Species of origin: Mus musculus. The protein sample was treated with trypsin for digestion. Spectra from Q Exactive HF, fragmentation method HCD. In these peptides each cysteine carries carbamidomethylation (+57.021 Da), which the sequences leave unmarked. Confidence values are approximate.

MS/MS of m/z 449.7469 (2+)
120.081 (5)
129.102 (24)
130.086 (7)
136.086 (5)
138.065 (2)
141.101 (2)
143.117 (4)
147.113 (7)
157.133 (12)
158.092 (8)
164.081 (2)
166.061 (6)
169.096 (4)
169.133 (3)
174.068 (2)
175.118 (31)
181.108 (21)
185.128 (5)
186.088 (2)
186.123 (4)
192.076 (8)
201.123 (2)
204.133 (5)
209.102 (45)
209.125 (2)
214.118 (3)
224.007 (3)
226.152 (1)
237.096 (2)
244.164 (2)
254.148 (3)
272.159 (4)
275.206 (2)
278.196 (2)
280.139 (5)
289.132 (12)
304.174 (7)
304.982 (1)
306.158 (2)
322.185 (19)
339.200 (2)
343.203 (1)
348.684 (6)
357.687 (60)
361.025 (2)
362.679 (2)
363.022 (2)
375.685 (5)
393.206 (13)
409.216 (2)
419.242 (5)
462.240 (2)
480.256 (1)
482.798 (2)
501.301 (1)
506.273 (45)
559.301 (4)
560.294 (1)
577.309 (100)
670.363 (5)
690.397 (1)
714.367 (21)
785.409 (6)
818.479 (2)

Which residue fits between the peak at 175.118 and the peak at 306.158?
The gap equals 131.040 and corresponds to methionine (M), which has a residue mass of 131.040.

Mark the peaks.
y1 +R (175.118) | y2 +M (306.158) | y3 +I (419.242) | y4 +S (506.273) | y5 +A (577.309) | y6 +H (714.367) | y6²⁺ (357.687) | y7 +A (785.409) | y7²⁺ (393.206) | b2 +LA (185.128) | b3 +H (322.185) | b5 +AS (480.256) | y1-NH3 (158.092) | y2-NH3 (289.132) | y5-H2O (559.301) | y6-H2O²⁺ (348.684) | b3-H2O (304.174) | b5-H2O (462.240) | a2 (157.133) | int AH-CO (181.108) | int SI (201.123) | int AH (209.102) | int ASI-H2O (254.148) | int ASI (272.159) | int AHA (280.139) | int HASI (409.216)

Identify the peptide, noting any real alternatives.
LAHASIMR (99%)

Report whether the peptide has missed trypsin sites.
None present.

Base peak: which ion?
The ion y5 accounts for m/z 577.309: the last 5 residues (ASIMR), charge 1+.

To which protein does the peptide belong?
Protein OSCP1 (Oscp1, Q8BHW2), residues 74 to 81.

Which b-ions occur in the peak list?
b2, b3 and b5.